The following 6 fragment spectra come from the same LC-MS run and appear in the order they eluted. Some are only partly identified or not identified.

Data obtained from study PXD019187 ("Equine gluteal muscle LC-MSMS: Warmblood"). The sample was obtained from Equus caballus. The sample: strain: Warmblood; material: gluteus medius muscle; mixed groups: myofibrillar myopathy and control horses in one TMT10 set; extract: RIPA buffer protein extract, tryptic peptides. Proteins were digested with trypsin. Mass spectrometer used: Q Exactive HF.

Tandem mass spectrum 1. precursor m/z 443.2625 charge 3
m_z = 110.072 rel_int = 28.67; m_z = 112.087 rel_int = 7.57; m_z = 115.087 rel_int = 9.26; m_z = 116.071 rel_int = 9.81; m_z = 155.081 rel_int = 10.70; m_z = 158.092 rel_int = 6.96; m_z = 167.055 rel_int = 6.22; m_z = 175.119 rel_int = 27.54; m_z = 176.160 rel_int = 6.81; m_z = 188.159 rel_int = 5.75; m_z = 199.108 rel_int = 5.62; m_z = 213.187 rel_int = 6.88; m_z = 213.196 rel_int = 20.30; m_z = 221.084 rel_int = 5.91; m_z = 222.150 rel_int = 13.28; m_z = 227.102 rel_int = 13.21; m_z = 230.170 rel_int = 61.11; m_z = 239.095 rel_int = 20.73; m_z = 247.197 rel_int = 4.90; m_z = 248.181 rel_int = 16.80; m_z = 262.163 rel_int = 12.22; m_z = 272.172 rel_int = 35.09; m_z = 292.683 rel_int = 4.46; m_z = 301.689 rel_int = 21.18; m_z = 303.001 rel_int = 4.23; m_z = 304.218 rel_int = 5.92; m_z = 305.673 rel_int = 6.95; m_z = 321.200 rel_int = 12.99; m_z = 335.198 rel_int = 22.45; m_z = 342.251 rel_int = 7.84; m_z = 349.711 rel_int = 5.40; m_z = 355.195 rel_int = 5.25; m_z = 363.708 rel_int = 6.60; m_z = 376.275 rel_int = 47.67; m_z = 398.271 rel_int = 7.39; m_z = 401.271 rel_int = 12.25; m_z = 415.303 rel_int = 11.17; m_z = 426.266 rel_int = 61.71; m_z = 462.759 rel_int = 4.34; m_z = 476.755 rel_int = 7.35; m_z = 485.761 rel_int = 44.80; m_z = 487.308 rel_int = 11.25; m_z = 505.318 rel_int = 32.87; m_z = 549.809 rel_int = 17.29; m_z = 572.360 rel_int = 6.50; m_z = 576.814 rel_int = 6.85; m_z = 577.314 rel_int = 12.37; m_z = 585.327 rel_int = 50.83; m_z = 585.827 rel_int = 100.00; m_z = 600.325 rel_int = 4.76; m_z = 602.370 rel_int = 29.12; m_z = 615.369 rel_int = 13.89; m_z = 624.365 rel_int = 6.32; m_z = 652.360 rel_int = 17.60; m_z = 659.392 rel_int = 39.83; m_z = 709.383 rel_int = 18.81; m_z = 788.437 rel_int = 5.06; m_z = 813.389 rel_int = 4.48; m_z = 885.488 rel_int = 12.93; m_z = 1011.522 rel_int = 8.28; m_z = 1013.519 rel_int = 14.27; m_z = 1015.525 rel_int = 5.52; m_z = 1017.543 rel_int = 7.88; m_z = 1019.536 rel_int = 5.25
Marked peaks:
376.275  y1
505.318  y2
602.370  y3
301.689  y3^2
659.392  y4
788.437  y5
885.488  y6
222.150  b2^2
335.198  b4^2
363.708  b5^2
476.755  b7^2
487.308  y2-H2O
292.683  y3-H2O^2
426.266  b2-NH3
262.163  b3-NH3^2
652.360  b4-NH3
709.383  b5-NH3
355.195  b5-NH3^2
155.081  int. GP
199.108  int. PE-CO
227.102  int. PE
112.087  R-NH3 immonium
230.170  cleaved tag
Candidate peptides:
1. (+229.16)-GRPEGPEK(+229.16) [0.99]

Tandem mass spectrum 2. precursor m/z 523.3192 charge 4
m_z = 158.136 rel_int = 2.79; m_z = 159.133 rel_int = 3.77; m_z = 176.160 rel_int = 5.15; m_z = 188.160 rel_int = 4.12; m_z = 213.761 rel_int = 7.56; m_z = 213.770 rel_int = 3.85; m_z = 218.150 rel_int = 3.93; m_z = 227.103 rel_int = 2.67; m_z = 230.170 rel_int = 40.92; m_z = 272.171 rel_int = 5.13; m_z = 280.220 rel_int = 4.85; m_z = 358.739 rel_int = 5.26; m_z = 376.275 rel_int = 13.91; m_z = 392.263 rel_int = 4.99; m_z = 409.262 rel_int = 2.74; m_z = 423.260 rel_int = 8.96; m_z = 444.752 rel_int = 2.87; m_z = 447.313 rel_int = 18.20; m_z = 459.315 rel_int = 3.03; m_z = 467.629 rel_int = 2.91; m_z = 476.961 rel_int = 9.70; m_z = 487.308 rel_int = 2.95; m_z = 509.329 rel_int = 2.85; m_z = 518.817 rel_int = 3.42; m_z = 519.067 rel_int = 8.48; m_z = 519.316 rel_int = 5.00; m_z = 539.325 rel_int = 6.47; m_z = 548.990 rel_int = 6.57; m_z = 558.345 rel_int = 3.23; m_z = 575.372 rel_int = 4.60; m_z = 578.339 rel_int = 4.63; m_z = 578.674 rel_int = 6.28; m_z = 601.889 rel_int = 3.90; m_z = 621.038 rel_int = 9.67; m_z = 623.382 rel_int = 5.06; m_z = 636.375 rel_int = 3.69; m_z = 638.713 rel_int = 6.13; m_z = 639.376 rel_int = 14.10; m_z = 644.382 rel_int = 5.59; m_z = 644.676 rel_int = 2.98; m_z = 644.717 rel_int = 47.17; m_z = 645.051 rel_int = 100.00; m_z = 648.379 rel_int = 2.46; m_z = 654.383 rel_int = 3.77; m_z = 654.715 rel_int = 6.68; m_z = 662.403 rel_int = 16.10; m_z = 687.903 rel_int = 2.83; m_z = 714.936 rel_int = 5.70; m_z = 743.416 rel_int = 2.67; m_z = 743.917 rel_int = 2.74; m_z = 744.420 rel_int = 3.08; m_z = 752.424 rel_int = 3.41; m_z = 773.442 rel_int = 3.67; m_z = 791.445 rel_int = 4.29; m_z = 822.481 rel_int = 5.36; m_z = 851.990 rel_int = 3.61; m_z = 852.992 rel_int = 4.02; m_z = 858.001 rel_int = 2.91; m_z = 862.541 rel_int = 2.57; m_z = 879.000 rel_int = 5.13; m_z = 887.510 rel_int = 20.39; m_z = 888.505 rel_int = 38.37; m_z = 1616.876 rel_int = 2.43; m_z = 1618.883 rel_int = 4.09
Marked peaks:
376.275  y1
447.313  y2
575.372  y3
662.403  y4
791.445  y5
888.505  y6
444.752  y6^2
623.382  y7^2
687.903  y8^2
752.424  y9^2
358.739  b2^2
423.260  b3^2
601.889  b4^2
714.936  b6^2
476.961  b6^3
822.481  b8^2
858.001  b9^2
558.345  y3-NH3
773.442  y5-H2O
743.416  y9-H2O^2
743.917  y9-NH3^2
518.817  precursor-H2O^4
519.067  precursor-NH3^4
230.170  cleaved tag
519.316  precursor-NH3^4 isotope
744.420  y9-NH3^2 isotope
Candidate peptides:
1. (+229.16)-K(+229.16)EEK(+229.16)PESQAK(+229.16) [0.99]

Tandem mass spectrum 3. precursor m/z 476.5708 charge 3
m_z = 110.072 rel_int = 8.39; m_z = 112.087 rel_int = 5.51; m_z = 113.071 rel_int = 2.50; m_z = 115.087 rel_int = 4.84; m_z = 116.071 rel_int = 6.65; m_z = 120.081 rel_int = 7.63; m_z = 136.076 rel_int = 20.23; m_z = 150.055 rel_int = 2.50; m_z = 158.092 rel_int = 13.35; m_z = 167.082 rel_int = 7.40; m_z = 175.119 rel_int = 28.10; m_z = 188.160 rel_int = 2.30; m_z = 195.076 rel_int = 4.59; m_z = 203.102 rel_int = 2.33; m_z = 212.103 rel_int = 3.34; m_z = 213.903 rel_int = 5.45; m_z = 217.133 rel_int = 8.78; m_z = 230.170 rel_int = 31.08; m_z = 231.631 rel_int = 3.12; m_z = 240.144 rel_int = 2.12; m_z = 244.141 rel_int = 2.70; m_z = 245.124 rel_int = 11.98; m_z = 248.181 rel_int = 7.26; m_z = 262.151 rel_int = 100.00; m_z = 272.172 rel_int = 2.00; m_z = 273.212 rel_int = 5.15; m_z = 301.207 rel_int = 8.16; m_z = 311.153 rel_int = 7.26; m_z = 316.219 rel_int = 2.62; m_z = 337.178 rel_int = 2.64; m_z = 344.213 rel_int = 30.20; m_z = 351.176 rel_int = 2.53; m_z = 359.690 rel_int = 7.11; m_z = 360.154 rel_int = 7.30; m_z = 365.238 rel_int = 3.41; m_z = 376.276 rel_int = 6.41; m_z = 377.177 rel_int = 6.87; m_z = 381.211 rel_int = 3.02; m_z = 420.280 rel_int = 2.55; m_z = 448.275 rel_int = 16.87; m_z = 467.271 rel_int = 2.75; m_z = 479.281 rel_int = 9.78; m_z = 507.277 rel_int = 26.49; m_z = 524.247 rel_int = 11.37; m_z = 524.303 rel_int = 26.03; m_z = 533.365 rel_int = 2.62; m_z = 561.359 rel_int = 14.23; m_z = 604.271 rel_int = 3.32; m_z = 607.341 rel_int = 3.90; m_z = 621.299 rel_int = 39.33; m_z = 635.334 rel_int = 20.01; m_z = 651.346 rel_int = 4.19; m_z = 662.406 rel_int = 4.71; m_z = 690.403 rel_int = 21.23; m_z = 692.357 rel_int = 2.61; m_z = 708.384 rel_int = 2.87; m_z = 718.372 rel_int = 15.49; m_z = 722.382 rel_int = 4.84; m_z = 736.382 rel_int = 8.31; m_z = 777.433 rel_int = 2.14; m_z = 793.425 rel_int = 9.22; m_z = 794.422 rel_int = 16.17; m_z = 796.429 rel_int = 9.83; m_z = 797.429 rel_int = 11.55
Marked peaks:
175.119  y1
262.151  y2
736.382  y6
793.425  y7
158.092  y1-NH3
244.141  y2-H2O
245.124  y2-NH3
718.372  y6-H2O
359.690  y6-H2O^2
112.087  R-NH3 immonium
120.081  F immonium
136.076  Y immonium
Candidate peptides:
1. (+42.01)-MYRAAGFGNRSR [0.75]
2. anything else [0.25]

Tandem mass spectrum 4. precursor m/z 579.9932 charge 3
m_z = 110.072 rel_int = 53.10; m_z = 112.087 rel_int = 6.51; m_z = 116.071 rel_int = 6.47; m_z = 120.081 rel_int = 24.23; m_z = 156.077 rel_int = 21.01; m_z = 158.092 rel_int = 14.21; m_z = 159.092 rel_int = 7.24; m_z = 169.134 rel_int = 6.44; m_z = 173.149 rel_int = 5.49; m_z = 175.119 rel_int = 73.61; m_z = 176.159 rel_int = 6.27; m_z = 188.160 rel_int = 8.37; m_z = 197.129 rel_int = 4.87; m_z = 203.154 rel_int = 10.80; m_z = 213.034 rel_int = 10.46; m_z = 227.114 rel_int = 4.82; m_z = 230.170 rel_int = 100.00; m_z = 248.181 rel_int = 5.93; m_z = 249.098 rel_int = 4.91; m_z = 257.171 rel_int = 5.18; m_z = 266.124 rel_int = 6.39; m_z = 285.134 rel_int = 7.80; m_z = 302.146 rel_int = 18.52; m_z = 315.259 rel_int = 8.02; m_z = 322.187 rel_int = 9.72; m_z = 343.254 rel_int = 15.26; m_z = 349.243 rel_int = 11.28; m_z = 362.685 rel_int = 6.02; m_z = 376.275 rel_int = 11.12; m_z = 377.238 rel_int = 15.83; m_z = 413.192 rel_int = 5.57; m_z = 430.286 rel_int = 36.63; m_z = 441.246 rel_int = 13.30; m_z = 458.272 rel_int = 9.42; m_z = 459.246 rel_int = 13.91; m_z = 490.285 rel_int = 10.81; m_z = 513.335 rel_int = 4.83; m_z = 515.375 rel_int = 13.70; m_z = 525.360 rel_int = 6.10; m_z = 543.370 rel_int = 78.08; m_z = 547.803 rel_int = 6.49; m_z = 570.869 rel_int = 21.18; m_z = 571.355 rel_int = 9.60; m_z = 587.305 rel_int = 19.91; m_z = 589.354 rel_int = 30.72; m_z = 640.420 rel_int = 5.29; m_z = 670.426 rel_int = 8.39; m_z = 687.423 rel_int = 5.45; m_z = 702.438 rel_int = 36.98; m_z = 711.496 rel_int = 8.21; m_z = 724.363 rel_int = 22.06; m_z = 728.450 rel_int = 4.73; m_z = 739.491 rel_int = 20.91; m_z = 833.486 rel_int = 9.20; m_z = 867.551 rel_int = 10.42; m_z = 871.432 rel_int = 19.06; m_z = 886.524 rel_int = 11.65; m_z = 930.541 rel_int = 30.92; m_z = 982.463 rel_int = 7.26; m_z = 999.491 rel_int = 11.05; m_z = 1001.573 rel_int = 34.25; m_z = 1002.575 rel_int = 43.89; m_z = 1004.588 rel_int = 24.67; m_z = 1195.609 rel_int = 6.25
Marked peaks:
175.119  y1
322.187  y2
459.246  y3
587.305  y4
724.363  y5
362.685  y5^2
871.432  y6
999.491  y7
1195.609  y9
343.254  b1
430.286  b2
543.370  b3
640.420  b4
739.491  b5
867.551  b6
158.092  y1-NH3
982.463  y7-NH3
525.360  b3-H2O
315.259  a1
515.375  a3
711.496  a5
169.134  int. PV-CO
197.129  int. PV
266.124  int. HQ
285.134  int. FH
413.192  int. QFH
110.072  H immonium
112.087  R-NH3 immonium
120.081  F immonium
230.170  cleaved tag
Candidate peptides:
1. (+229.16)-LSLPVQFHQHFR [0.99]

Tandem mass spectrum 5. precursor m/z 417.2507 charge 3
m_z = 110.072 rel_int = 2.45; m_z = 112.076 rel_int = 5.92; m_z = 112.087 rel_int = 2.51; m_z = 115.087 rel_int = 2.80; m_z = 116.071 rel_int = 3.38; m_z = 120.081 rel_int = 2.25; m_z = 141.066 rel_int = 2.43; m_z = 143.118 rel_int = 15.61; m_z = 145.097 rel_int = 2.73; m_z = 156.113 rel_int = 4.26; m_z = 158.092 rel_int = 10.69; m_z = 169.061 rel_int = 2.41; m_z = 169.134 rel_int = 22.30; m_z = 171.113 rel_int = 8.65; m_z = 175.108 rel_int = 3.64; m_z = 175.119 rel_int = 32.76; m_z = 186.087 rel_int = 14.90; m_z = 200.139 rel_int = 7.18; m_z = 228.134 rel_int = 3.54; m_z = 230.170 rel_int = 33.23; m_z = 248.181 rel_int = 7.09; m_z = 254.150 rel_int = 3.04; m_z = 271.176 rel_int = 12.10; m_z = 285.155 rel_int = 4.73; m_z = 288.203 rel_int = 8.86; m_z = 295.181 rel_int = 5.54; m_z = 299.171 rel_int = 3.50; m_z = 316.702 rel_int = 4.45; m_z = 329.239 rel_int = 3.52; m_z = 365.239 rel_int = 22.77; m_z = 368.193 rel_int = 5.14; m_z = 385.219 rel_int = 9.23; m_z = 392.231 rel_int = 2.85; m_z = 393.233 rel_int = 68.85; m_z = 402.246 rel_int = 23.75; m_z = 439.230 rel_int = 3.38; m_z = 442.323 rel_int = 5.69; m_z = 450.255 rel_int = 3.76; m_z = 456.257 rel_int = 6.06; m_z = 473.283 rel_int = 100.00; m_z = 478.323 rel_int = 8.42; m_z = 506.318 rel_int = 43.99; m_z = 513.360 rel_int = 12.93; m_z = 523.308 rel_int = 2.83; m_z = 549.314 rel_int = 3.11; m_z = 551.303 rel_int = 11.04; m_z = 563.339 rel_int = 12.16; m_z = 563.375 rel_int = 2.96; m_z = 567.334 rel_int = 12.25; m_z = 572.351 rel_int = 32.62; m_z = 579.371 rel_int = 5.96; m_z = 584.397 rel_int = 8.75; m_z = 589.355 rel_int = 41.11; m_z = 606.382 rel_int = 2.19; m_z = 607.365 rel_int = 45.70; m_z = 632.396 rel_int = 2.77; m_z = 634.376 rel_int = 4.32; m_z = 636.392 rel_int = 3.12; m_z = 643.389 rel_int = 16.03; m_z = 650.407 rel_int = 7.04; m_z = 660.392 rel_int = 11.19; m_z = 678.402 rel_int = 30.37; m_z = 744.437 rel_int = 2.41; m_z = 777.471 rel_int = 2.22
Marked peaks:
175.119  y1
288.203  y2
402.246  y3
473.283  y4
572.351  y5
643.389  y6
744.437  y7
393.233  b1
506.318  b2
607.365  b3
678.402  b4
777.471  b5
158.092  y1-NH3
271.176  y2-NH3
385.219  y3-NH3
456.257  y4-NH3
589.355  b3-H2O
660.392  b4-H2O
365.239  a1
478.323  a2
579.371  a3
650.407  a4
143.118  int. AV-CO
171.113  int. AV
186.087  int. AN
200.139  int. NL-CO
228.134  int. NL
285.155  int. VAN
299.171  int. ANL
112.087  R-NH3 immonium
230.170  cleaved tag
Candidate peptides:
1. (+229.16)-YLTAVANLR [0.99]

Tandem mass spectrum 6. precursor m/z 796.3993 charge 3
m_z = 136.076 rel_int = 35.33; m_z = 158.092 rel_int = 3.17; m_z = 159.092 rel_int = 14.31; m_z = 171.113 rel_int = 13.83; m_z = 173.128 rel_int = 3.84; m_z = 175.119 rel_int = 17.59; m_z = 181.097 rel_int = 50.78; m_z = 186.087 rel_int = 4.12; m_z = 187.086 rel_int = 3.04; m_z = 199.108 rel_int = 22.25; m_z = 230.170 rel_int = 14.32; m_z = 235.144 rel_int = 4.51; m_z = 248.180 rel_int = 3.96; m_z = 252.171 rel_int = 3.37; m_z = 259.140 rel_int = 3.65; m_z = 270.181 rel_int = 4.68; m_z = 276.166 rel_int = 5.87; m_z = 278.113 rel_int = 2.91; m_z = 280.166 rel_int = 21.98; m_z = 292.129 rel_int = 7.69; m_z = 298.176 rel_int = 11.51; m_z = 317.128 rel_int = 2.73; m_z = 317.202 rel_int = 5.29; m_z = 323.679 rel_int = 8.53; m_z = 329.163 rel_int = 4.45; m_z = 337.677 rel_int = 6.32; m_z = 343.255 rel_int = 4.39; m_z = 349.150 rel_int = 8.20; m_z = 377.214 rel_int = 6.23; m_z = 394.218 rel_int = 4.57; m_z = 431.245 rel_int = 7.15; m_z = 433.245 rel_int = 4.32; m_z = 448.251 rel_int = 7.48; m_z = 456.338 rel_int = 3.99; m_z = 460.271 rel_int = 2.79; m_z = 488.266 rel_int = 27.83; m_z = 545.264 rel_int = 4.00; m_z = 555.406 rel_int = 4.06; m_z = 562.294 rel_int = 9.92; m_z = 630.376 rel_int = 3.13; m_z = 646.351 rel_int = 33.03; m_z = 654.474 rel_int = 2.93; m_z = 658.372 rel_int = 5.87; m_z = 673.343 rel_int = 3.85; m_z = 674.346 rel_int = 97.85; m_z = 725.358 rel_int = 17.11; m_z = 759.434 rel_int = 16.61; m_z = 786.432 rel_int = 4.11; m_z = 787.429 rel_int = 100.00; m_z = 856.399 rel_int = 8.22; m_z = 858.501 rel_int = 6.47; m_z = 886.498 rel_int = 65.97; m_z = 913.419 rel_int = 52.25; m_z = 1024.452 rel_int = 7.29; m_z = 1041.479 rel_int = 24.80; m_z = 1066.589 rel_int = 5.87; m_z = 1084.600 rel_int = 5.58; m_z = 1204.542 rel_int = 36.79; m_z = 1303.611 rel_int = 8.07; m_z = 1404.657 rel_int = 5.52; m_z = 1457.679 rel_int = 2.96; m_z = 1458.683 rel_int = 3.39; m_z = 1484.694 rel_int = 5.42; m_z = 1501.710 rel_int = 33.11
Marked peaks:
175.119  y1
276.166  y2
377.214  y3
448.251  y4
562.294  y5
725.358  y6
856.399  y7
913.419  y8
1041.479  y9
1204.542  y10
1303.611  y11
1404.657  y12
1501.710  y13
317.202  b1
431.245  b2
488.266  b3
674.346  b4
787.429  b5
886.498  b6
1084.600  b8
158.092  y1-NH3
259.140  y2-NH3
545.264  y5-NH3
1024.452  y9-NH3
1484.694  y13-NH3
1066.589  b8-H2O
460.271  a3
646.351  a4
759.434  a5
858.501  a6
171.113  int. PT-CO
181.097  int. PT-H2O
186.087  int. QG
199.108  int. PT
278.113  int. YN
280.166  int. VPT-H2O
292.129  int. YQ
298.176  int. VPT
317.128  int. QGM
349.150  int. YQG
136.076  Y immonium
159.092  W immonium
230.170  cleaved tag
Candidate peptides:
1. (+229.16)-SNGWIVPTVYQGMYNATTR [0.99]